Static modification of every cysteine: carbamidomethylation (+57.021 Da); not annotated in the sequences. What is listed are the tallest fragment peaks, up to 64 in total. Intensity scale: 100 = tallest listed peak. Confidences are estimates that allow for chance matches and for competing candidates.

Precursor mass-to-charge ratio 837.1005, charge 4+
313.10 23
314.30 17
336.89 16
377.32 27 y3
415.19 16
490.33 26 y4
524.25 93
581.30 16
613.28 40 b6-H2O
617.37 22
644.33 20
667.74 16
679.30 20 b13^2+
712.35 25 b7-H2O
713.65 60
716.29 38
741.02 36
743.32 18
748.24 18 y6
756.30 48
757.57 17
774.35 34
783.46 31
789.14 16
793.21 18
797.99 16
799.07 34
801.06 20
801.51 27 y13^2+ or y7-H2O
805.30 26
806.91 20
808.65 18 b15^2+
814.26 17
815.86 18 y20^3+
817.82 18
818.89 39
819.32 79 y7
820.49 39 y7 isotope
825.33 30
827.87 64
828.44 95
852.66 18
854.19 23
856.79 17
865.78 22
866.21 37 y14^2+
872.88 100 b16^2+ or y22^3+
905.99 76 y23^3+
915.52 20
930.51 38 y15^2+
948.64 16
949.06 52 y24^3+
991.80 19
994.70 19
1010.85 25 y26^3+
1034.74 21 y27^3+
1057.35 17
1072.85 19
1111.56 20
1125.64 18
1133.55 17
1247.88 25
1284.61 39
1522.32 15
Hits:
#1 EDAGEEVGNAQKEEEEEEEEEHAEEITTR (secure, 99%)
Modifications: none
Chemical formula: C133H205N37O64
Precursor mass error: -5.8 ppm
Intensity explained: 35%
Bonds covered: 12 of 28
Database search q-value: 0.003
Source protein: PH domain-containing protein (AB1Y20_014617, A0AB34ICK0)
Organism: Prymnesium parvum

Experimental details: Sample origin: Prymnesium parvum. Experimental condition: strain: 12B1; material: lyophilized cell pellet; extract: tryptic peptides (urea/SDS lysate). Enzymatic digestion was performed using trypsin. Fragment spectra were generated by CID and measured on Orbitrap Fusion. Fragment m/z values are accurate only to about 0.5.